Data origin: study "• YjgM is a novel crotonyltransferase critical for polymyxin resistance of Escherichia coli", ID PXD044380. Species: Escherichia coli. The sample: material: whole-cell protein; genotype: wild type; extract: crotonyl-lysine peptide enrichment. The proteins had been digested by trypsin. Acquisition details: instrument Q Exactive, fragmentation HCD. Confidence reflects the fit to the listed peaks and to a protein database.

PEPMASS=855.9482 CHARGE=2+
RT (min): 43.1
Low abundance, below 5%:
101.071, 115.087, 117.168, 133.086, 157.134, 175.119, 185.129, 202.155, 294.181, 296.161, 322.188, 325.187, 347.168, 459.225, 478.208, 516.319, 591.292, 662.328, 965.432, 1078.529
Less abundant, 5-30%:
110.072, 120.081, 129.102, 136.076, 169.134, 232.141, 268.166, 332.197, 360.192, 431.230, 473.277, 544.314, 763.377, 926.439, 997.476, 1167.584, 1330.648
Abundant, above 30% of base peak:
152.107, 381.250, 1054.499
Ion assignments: immonium Y 136.076, a2 157.134, y1 175.119, b2 185.129, y2 232.141, int AK[Crotonyl] 268.166, int K[Crotonyl]Y-CO 332.197, y3 347.168, int K[Crotonyl]Y 360.192, b3 381.250, int AK[Crotonyl]Y 431.230, int K[Crotonyl]YI 473.277, y4 478.208, a4 516.319, b4 544.314, y5 591.292, y6 662.328, y7 763.377, y8 926.439, y9 997.476, y10 1054.499, y11 1167.584, y12 1330.648
Ranked matches:
* LAK[Crotonyl]YIGAYTALMDGR, 0.99
Calculated mass: 1709.8811 Da
Error: +0.4 ppm
Intensity explained: 64%
Cleavages seen: 13 of 14
Protein: Acetate kinase (ackA, P0A6A5)
Residues whose order the peaks leave open: L1-A2